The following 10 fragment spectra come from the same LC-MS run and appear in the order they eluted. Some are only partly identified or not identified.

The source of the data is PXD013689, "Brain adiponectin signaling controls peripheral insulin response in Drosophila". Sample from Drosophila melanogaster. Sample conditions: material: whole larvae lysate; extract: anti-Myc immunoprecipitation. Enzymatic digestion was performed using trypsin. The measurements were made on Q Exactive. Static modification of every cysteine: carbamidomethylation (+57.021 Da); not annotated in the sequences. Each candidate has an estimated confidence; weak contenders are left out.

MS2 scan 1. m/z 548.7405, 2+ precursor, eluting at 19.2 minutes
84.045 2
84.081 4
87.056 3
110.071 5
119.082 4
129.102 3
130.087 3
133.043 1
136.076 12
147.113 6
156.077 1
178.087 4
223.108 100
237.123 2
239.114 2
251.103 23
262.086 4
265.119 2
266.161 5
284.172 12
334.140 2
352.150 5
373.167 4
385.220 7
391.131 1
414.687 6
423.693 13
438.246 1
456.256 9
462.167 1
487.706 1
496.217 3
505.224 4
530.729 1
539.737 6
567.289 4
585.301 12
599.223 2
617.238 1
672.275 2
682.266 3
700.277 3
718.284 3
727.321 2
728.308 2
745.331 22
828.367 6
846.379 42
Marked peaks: no ion series assigned
Candidates: not identified

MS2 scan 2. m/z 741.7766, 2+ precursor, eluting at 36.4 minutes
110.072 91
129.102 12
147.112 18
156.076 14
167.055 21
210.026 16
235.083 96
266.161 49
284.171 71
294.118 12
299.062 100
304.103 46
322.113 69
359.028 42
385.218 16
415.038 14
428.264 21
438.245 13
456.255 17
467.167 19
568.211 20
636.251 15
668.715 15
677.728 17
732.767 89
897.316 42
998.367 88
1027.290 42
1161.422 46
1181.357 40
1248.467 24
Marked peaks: no ion series assigned
Candidates: no confident match

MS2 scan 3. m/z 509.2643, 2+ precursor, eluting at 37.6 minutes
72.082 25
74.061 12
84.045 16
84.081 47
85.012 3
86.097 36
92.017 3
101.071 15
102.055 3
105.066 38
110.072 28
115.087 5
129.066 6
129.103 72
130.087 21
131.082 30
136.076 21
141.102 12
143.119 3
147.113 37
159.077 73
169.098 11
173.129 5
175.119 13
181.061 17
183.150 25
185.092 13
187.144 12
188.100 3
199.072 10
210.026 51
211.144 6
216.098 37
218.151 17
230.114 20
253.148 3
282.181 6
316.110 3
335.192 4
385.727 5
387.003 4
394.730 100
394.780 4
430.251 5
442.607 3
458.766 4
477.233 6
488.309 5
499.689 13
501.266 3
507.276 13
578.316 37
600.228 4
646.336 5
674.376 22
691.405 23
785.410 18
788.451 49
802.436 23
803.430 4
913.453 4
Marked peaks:
* 147.113 = y1 +K
* 488.309 = y4 +ELV
* 674.376 = y6 +GE
* 802.436 = y7 +Q
* 216.098 = b2 +SQ
* 129.103 = y1-H2O
* 130.087 = y1-NH3
* 785.410 = y7-NH3
* 199.072 = b2-NH3
* 72.082 = imm V
* 84.045 = imm E-H2O
* 84.081 = imm K-NH3
* 86.097 = imm L/I
* 101.071 = imm Q
* 102.055 = imm E
Candidates:
  SQQGEELVK	leaning, 70%

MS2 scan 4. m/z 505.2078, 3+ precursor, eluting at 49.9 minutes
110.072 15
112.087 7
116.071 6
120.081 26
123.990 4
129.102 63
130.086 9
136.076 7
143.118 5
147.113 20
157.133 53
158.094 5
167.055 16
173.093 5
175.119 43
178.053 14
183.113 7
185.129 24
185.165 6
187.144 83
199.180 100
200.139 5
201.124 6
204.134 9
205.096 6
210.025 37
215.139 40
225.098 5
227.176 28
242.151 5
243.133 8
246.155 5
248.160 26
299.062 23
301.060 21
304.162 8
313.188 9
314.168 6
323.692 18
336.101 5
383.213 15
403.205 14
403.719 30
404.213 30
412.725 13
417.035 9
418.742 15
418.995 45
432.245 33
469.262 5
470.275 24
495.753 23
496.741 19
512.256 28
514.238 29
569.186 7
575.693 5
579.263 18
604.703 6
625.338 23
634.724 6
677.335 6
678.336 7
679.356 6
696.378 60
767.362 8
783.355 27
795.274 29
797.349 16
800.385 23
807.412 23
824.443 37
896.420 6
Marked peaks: no ion series assigned
Candidates: no confident match
Seems to contain ions of: ALQALEHAR (2+), giving y1 175.119, b2 185.129, y2 246.155, b3 313.188, y3 383.213, y4 512.256, y5 625.338, y6 696.378, y7 824.443

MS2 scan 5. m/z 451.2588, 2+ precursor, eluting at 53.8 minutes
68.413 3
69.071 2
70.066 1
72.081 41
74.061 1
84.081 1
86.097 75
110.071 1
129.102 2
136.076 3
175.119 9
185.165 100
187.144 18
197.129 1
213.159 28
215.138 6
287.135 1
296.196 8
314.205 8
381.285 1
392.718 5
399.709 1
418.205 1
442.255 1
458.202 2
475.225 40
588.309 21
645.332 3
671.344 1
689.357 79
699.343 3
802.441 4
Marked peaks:
* 175.119 = y1 +R
* 418.205 = y3 +NE
* 475.225 = y4 +G
* 588.309 = y5 +I
* 215.138 = b2 +TL
* 314.205 = b3 +V
* 287.135 = y2-NH3
* 458.202 = y4-NH3
* 197.129 = b2-H2O
* 296.196 = b3-H2O
* 74.061 = a1
* 187.144 = a2
* 442.255 = prec-H2O²⁺
* 185.165 = int LV-CO
* 213.159 = int LV
* 72.081 = imm V
* 86.097 = imm L/I
Candidates:
  TLVIGNER	fairly confident, 85%

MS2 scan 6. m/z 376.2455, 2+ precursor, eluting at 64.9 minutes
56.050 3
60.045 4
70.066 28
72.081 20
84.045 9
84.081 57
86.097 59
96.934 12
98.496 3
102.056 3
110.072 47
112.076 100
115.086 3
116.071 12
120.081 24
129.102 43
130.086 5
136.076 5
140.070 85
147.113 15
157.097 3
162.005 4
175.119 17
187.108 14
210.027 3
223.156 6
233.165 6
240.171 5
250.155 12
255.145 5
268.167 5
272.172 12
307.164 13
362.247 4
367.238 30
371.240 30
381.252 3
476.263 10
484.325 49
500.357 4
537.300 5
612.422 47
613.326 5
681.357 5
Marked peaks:
* 175.119 = y1 +R
* 272.172 = y2 +P
* 367.238 = b4
* 255.145 = y2-NH3
* 268.167 = int AVP
* 381.252 = int AVPI
* 70.066 = imm P
* 72.081 = imm V
* 86.097 = imm L/I
Candidates:
  VAVPIPR	doubtful, 15%
  VAPVIPR	doubtful, 15%
The order of two neighbouring residues is in doubt.

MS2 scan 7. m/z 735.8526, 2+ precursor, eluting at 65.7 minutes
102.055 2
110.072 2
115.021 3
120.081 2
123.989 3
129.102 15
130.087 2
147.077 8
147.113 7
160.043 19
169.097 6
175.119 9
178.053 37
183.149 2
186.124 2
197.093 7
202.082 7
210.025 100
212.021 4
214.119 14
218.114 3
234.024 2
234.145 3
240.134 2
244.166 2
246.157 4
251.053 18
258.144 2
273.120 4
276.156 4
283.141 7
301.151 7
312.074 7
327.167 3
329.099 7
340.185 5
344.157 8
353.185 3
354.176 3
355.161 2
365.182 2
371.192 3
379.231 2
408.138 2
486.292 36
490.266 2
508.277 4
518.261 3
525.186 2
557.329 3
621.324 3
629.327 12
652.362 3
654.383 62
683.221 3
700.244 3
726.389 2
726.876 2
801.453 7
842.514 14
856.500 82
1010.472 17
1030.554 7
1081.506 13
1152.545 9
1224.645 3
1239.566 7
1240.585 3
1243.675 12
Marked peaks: no ion series assigned
Candidates: unassigned

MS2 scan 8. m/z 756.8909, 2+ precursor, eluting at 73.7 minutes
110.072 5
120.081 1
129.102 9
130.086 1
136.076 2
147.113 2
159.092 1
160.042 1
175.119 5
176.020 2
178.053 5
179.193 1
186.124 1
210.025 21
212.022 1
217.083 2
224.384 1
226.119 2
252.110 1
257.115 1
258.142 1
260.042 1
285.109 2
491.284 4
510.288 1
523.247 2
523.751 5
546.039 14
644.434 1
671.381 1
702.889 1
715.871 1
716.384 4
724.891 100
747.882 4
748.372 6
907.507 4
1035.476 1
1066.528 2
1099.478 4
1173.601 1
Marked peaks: no ion series assigned
Candidates: no peptide assigned

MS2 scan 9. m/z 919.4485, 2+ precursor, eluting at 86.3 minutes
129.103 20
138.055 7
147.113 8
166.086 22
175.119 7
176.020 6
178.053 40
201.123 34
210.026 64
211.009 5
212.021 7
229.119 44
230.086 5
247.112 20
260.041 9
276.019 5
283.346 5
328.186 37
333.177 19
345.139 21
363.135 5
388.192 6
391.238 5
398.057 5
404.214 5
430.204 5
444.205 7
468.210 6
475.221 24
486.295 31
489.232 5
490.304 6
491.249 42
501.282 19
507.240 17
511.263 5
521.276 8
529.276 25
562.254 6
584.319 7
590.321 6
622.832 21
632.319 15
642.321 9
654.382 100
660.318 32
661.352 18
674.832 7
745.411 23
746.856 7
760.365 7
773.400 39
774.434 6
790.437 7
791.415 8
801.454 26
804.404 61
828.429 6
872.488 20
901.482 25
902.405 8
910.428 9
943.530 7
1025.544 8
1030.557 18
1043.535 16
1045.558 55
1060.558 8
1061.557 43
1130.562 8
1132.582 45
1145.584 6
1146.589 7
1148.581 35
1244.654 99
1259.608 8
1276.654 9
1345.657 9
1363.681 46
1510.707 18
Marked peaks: no ion series assigned
Candidates: unidentified

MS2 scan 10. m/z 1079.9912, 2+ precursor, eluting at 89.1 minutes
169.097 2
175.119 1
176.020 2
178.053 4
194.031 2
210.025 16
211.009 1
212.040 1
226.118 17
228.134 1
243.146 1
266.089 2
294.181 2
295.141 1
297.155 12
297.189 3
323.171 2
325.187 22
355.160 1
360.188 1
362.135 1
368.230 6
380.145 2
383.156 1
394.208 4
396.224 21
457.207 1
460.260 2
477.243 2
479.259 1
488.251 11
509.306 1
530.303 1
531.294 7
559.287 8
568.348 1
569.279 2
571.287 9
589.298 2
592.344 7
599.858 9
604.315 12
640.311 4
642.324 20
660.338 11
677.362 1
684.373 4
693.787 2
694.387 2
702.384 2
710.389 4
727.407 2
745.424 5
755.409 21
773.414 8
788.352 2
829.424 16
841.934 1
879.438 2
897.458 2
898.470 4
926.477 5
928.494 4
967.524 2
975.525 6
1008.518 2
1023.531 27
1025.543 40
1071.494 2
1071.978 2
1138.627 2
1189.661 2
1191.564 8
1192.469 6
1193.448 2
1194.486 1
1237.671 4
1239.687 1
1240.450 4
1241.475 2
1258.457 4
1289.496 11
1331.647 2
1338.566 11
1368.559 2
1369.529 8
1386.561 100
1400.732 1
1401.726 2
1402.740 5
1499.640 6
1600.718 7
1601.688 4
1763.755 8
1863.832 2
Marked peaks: no ion series assigned
Candidates: unknown